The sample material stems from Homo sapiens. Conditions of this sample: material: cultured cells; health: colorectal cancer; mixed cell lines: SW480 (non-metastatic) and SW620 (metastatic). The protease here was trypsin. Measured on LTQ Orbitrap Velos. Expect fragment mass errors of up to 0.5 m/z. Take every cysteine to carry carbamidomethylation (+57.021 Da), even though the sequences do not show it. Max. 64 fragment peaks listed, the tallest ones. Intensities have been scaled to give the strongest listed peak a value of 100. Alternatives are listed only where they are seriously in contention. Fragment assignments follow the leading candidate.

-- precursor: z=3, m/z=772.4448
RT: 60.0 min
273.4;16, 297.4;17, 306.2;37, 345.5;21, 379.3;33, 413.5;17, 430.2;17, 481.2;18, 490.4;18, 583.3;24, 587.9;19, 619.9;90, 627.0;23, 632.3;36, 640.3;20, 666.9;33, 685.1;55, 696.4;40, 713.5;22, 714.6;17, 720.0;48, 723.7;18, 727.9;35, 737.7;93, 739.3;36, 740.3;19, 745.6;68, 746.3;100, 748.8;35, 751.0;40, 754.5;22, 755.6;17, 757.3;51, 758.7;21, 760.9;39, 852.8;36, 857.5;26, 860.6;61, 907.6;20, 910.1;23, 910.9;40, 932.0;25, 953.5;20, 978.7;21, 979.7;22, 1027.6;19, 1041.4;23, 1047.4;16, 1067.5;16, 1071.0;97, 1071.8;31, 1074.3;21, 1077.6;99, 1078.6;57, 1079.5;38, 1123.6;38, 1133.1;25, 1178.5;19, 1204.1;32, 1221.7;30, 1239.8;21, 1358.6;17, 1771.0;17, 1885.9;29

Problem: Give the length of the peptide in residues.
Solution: 22 amino acid residues.

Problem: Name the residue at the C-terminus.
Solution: R (arginine).

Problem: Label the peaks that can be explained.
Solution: y(4)(2+) 273.4; y(6)(2+) 379.3; y(11)(3+) 413.5; y(3) 430.2; b(12)(2+) 587.9; y(11)(2+) 619.9; b(15)(2+) 723.7; y(6) 757.3; y(16)(2+) 860.6; b(9) 907.6; y(17)(2+) 910.1; b(10) 978.7; b(21)(2+) 1071.0; b(11) 1077.6; b(11) iso1 1078.6; b(14) 1358.6; b(18) 1771.0; b(19) 1885.9

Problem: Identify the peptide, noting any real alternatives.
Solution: TAPARVPTLAVPAISLPDDVRR
Confidence: 99%

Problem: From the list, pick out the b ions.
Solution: b9, b10, b11, b12, b14, b15, b18, b19 and b21.

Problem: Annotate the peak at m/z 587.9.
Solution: The ion observed at m/z 587.9 is b(12)(2+). It represents the first 12 residues (TAPARVPTLAVP), charge 2+.